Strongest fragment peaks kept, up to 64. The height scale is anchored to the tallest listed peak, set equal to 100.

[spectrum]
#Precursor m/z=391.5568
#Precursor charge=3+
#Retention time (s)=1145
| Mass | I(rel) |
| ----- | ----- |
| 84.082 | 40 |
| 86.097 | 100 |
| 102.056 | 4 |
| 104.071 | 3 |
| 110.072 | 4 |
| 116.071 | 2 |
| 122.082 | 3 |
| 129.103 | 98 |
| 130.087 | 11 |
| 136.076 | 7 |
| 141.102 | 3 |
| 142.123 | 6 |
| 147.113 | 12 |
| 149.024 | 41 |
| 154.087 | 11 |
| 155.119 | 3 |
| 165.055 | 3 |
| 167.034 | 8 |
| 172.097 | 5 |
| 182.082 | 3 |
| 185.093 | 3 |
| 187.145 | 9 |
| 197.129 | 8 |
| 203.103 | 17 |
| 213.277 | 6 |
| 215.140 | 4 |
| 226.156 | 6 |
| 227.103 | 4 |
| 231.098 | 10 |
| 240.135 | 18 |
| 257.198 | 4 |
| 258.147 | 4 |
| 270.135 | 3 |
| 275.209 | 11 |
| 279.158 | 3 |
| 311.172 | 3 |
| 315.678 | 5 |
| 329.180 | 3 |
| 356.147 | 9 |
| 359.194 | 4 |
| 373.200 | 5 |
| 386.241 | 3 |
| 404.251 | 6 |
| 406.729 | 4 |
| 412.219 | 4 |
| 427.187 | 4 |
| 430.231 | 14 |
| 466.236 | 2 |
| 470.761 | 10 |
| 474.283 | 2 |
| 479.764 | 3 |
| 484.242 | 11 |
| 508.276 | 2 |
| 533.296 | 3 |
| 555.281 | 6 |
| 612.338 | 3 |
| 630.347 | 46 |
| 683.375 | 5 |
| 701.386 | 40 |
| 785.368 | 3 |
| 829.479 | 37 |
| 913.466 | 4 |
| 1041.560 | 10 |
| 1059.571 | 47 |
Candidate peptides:
1. ITEKAPEEKK (0.99)
Mods: none
Chemical formula: C51H89N13O18
Calculated mass: 1171.6449 Da
Error: +3.2 ppm
Source protein: Perilipin-3 (PLIN3, O60664)
Residues: 425-434
Measured neutral mass: 1171.649 Da
Residues the ladder does not order: none
Interpreted peaks:
- 84.082: Imm-K-17
- 86.097: Imm-L/I
- 102.056: Imm-E
- 129.103: y1-18
- 130.087: y1-17
- 147.113: y1
- 187.145: a2
- 197.129: b2-18
- 203.103: int. TE-28
- 215.140: b2
- 227.103: int. PE
- 231.098: int. TE
- 257.198: y2-18
- 258.147: y4-18(2+)
- 275.209: y2
- 311.172: int. EKA-18
- 315.678: y5(2+)
- 329.180: int. EKA
- 356.147: int. PEE
- 359.194: int. TEK
- 386.241: y3-18
- 404.251: y3
- 406.729: y7-17(2+)
- 427.187: int. APEE
- 430.231: int. TEKA
- 470.761: y8-18(2+)
- 479.764: y8(2+)
- 484.242: int. PEEK
- 533.296: y4
- 612.338: y5-18
- 630.347: y5
- 683.375: y6-18
- 701.386: y6
- 829.479: y7
- 1041.560: y9-18
- 1059.571: y9

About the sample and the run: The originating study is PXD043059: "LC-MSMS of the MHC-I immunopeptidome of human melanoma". Source species: Homo sapiens. Experimental condition: extract: MHC class I immunoprecipitated peptides. Undigested sample; no protease applied. Which instrument? orbitrap.